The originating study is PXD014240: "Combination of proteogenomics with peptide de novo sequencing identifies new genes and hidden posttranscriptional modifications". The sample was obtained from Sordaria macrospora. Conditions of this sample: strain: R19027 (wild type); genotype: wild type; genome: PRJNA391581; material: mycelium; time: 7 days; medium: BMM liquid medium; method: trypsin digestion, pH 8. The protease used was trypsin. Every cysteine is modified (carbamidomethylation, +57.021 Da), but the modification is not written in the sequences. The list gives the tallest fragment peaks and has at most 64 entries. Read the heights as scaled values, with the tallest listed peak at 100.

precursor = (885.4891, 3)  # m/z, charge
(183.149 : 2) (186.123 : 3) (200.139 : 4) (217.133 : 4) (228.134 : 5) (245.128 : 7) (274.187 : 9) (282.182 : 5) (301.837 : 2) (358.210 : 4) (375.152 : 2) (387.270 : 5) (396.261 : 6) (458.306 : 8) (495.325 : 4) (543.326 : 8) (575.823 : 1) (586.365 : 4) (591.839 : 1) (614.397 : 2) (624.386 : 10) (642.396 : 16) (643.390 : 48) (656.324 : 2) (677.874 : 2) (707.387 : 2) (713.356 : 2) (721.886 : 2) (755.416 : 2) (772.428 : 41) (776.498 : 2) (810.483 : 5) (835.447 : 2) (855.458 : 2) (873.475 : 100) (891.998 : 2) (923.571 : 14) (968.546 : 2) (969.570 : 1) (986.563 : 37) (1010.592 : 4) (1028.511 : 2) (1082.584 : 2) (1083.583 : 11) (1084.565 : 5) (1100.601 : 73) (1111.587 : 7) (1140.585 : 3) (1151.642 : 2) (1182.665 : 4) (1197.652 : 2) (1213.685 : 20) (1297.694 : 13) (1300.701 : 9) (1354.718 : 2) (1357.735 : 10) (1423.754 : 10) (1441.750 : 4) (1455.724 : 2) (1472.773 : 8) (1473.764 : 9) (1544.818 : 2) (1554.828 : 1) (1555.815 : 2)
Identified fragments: 274.19 is y2 +VR, 387.27 is y3 +I, 458.31 is y4 +A, 586.37 is y5 +Q, 643.39 is y6 +G, 772.43 is y7 +E, 873.48 is y8 +T, 986.56 is y9 +L, 1100.60 is y10 +N, 1213.69 is y11 +L, 1300.70 is y12 +S, 1357.74 is y13 +G, 1472.77 is y14 +D, 245.13 is b2 +FP, 358.21 is b3 +L, 543.33 is b5 +GK, 642.40 is b6 +V, 810.48 is b8 +PA, 923.57 is b9 +L, 1010.59 is b10 +S, 1182.67 is b12 +TA, 591.84 is b12²⁺, 1297.69 is b13 +D, 1354.72 is b14 +G, 677.87 is b14²⁺, 1441.75 is b15 +S, 1554.83 is b16 +L, 755.42 is y7-NH3, 855.46 is y8-H2O, 968.55 is y9-H2O, 1082.58 is y10-H2O, 1083.58 is y10-NH3, 1455.72 is y14-NH3, 624.39 is b6-H2O, 1423.75 is b15-H2O, 217.13 is a2, 614.40 is a6, 186.12 is internal-GK, 200.14 is internal-LN-CO, 228.13 is internal-LN, 282.18 is internal-PAL, 375.15 is internal-STAD, 396.26 is internal-PLGK, 495.33 is internal-PLGKV, 1473.76 is y14 M+1
Best candidate: FPLGKVPALSTADGSLNLTEGQAIVR (99%)
Modifications: none; Matched intensity: 93%; Bonds covered: 20 of 25; From protein: Glutathione S-transferase (SMACR_07466, A0A8S8ZD03); Taxon: Sordaria macrospora